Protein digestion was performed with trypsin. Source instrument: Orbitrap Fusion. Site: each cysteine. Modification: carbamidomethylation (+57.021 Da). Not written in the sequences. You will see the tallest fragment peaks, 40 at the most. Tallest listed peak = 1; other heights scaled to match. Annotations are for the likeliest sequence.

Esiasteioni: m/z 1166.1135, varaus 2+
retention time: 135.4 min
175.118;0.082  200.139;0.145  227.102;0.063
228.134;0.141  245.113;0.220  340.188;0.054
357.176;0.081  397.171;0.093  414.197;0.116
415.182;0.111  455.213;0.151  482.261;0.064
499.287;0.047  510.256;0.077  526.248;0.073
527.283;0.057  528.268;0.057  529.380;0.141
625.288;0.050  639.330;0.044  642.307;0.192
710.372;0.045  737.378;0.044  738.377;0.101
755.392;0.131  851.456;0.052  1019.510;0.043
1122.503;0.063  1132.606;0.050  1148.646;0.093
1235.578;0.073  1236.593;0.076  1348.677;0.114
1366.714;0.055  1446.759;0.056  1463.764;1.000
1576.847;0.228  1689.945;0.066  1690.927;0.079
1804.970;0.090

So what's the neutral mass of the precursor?
Mass (neutral) 2330.212 Da, computed as (m/z − 1.00728) × 2.

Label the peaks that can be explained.
175.12 = y(1), 200.14 = a(2), 228.13 = b(2), 357.18 = b(3), 397.17 = b(4)-NH3, 414.20 = b(4), 415.18 = internal-EGLD, 499.29 = a(5), 510.26 = b(5)-NH3, 527.28 = b(5), 529.38 = y(4), 642.31 = b(6), 737.38 = b(7)-H2O, 755.39 = b(7), 851.46 = b(8)-NH3, 1148.65 = y(10), 1366.71 = y(12), 1463.76 = y(13), 1576.85 = y(14), 1689.95 = y(15), 1804.97 = y(16)

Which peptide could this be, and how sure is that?
NIEGLDILPSMGANVYDILKR, probability 0.90

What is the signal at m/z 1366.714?
It is y(12) at m/z 1366.714: the last 12 residues (SMGANVYDILKR), charge 1+.

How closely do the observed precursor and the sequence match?
The error is -7.7 ppm relative to the theoretical m/z of 1166.1225.

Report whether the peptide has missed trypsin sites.
Missed sites: 1, after K20.